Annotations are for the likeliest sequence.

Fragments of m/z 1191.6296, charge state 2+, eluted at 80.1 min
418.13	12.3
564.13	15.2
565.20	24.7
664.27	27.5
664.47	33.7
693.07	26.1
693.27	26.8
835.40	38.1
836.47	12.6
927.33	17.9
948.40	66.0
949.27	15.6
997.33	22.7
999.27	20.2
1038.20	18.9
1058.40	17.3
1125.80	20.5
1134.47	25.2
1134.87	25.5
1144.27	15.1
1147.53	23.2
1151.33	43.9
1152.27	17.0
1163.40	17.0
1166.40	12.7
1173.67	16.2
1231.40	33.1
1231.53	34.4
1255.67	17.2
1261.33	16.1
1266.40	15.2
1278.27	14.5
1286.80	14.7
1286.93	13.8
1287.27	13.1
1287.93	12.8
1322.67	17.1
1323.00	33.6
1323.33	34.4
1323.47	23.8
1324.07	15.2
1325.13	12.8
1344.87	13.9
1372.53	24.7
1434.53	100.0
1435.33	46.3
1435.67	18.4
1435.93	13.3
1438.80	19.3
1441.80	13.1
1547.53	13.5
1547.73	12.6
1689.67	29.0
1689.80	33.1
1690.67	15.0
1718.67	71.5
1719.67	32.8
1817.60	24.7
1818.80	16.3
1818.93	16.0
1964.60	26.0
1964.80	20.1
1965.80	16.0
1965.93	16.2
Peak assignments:
y3 +FK[Glutaryl]R: 564.13
y4 +E: 693.07
y7 +TED: 1038.20
y8 +I: 1151.33
y9 +D: 1266.40
y11 +PA: 1434.53
y12 +L: 1547.53
y14 +GN: 1718.67
y15 +V: 1817.60
y16 +F: 1964.60
b1 +[TMTpro]-L: 418.13
b2 +F: 565.20
b3 +V: 664.47
b5 +GN: 835.40
b6 +L: 948.40
b9 +PAD: 1231.53
b10 +I: 1344.87
b13 +TED: 1689.80
b14 +E: 1818.93
y8-NH3: 1134.47
b5 M+1: 836.47
b6 M+1: 949.27
y8 M+1: 1152.27
b13 M+1: 1690.67
y14 M+1: 1719.67
Top hit: [TMTpro]-LFVGNLPADITEDEFK[Glutaryl]R
Confidence: 0.90
Could also be: none in contention
Theoretical neutral mass: 2381.2439 Da
Precursor mass error: +0.3 ppm
Matched intensity: 49%
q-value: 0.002
From protein: Splicing factor, proline- and glutamine-rich (SFPQ, P23246)
Location: 299-315
Precursor neutral mass: 2381.245 Da
Stretches of unproven order: G4-N5, P7-A8, T11-D13, F15-R17

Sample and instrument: The sample material stems from Homo sapiens. Sample conditions: material: pluripotent stem cell chromatin; extract: anti-PCGF3+5 chromatin immunoprecipitation (RIME). Proteolytic enzyme: trypsin. Acquired on Orbitrap Fusion Lumos with CID. Expect fragment mass errors of up to 0.5 m/z.